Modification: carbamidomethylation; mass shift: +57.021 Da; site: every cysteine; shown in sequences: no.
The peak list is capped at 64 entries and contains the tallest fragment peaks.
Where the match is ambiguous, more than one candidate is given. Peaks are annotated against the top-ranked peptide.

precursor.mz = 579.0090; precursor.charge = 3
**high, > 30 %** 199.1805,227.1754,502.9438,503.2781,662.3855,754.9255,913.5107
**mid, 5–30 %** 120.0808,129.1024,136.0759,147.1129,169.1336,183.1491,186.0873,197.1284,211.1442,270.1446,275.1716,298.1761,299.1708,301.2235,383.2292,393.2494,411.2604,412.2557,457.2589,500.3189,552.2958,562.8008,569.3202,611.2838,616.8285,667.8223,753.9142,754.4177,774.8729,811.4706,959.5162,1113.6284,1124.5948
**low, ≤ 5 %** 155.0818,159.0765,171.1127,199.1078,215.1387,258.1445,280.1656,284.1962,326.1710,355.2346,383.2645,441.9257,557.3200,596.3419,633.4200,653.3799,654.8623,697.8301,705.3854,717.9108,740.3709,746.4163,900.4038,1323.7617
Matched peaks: {"y1": 147.1129, "y2": 275.1716, "y4": 500.3189, "y8": 913.5107, "y8++": 457.2589, "y10": 1113.6284, "y10++": 557.3200, "y12": 1323.7617, "y12++": 662.3855, "y14++": 754.9255, "y15++": 811.4706, "b2": 227.1754, "b3": 284.1962, "b4": 412.2557, "y1-H2O": 129.1024, "y2-NH3": 258.1445, "y12-H2O++": 653.3799, "y14-NH3++": 746.4163, "a2": 199.1805, "internal-LG": 171.1127, "internal-PL-CO": 183.1491, "internal-GQ": 186.0873, "internal-PT": 199.1078, "internal-PL": 211.1442, "internal-PLS-H2O": 280.1656, "internal-PLS": 298.1761, "internal-LGQ": 299.1708, "internal-PLSI": 411.2604}
Candidate peptides:
- ILGQPLSIPTSQPKQK (prob. 0.99)
Formula: C78H135N21O23 | Calculated monoisotopic mass: 1734.0040 Da | Mass error: +0.7 ppm | Matched intensity: 61% | Measured neutral mass: 1734.005 Da | Order not fixed by the main ion series: P5-L6, S7-I8, P9-Q12, P13-K14

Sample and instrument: The sample: run type: standard. Fragmentation was carried out by HCD. These are synthetic peptides, not a digest.